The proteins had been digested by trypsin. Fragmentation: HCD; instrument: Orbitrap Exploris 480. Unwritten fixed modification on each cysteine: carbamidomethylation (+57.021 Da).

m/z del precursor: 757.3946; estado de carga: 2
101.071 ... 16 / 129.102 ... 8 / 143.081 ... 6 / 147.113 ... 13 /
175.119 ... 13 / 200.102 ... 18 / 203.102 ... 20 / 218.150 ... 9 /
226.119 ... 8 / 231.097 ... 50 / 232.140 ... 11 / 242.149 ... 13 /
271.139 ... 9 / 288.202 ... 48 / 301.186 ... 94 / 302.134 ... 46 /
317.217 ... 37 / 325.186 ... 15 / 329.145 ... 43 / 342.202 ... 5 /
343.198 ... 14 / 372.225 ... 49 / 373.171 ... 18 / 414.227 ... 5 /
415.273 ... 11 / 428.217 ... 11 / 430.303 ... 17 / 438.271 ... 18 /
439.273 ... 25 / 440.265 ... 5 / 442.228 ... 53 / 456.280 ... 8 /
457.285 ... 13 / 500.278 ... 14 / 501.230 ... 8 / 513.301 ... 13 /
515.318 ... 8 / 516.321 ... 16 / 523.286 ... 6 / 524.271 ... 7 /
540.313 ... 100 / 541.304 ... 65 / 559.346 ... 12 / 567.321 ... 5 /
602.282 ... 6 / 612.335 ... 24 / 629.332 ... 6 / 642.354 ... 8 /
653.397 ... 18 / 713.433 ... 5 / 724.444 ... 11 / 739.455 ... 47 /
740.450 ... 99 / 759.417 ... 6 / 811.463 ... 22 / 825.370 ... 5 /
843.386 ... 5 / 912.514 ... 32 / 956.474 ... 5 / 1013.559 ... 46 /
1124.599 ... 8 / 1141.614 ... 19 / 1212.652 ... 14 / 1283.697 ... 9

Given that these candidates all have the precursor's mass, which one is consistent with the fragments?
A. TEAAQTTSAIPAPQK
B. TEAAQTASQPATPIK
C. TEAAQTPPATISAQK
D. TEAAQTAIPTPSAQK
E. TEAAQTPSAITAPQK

Best fit: A
A count of matched b and y ions gives 17 for A, 12 for B, 12 for C, 12 for D and 13 for E.

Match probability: 99%
Peak identities: immonium Q at 101.071 | y1-H2O at 129.102 | y1 at 147.113 | a2 at 203.102 | b2 at 231.097 | int. AAQ at 271.139 | b3 at 302.134 | y3 at 372.225 | b4 at 373.171 | b5 at 501.230 | y5-NH3 at 523.286 | y5 at 540.313 | b6 at 602.282 | y13++ at 642.354 | y6 at 653.397 | y7 at 724.444 | y8 at 811.463 | b9-H2O at 843.386 | y9 at 912.514 | b10-H2O at 956.474 | y10 at 1013.559 | y11-NH3 at 1124.599 | y11 at 1141.614 | y12 at 1212.652 | y13 at 1283.697